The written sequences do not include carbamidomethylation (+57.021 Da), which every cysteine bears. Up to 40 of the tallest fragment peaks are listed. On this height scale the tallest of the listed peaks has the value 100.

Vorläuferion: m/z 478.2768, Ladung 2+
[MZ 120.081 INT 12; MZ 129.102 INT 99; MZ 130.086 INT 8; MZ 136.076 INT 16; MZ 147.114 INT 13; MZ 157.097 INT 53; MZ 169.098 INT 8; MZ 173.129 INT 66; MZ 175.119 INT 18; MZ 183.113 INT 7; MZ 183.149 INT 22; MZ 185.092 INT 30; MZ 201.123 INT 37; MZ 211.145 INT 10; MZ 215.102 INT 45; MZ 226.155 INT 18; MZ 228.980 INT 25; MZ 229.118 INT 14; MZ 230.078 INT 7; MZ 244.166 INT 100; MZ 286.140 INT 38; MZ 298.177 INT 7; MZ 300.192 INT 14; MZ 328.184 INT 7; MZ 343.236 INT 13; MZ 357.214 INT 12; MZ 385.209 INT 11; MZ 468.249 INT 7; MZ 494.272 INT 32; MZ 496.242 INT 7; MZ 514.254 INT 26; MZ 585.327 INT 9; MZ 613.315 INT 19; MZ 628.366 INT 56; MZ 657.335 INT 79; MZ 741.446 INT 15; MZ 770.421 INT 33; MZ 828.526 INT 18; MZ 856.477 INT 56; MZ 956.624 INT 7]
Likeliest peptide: VDLGVEVPK
Probability correct: 0.99
Elemental formula: C43H74N10O14 | Monoisotopic mass: 954.5386 Da | Mass error: +0.5 ppm | Share of listed intensity explained: 50%
What each peak is: y2 = 244.166, y1-H2O = 129.102, y8 = 856.477, y6 = 628.366, b2 = 215.102, DLG internal = 286.140, b6 = 613.315, y2-H2O = 226.155, y7 = 741.446, a3 = 300.192, y1 = 147.114, y3 = 343.236, a4 = 357.214, b4 = 385.209, a6 = 585.327, y1-NH3 = 130.086, b3 = 328.184

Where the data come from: The sample: organism: Metallosphaera javensis; material: whole cells; treatment: none (host monoculture). Proteins were proteolysed with trypsin. Precursors were fragmented using HCD; instrument: Orbitrap Exploris 480.